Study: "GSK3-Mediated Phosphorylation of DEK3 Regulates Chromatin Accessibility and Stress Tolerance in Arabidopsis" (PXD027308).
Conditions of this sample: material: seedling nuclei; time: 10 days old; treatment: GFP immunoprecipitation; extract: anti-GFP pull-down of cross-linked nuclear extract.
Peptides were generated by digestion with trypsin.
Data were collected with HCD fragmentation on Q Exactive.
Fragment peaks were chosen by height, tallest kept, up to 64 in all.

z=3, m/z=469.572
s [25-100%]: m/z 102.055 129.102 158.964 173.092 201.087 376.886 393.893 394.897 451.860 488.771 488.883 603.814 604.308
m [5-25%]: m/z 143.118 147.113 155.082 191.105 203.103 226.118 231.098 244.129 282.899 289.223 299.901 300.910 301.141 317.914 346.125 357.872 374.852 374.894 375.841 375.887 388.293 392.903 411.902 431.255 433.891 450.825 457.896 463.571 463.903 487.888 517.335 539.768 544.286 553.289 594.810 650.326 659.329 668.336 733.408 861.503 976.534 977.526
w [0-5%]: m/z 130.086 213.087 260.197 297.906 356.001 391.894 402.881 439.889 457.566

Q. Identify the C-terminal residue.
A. Lysine (K).

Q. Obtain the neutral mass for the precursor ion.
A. Neutral mass = 3 × (m/z − 1.00728) = 1405.694 Da.

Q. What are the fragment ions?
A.
ion	m/z
y(1) +K	147.113
y(2) +K[+14.0157]	289.223
y(3) +V	388.293
y(4) +E	517.335
y(6) +ES	733.408
y(7) +K	861.503
y(7)(2+)	431.255
y(8) +D	976.534
y(8)(2+)	488.771
y(9)(2+) +E	553.289
y(10)(2+) +T	603.814
y(10)(3+)	402.881
y(11)(2+) +E	668.336
b(2) +AE	201.087
y(1)-H2O	129.102
y(1)-NH3	130.086
y(9)-H2O(2+)	544.286
y(10)-H2O(2+)	594.810
y(11)-H2O(2+)	659.329
a(2)	173.092
p-H2O(3+)	463.571
internal-TED	346.125
imm(E)	102.055
p-H2O(3+)+i	463.903

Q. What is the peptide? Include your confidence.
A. AETEDKESEVK[+14.0157]K
How sure: high, 90%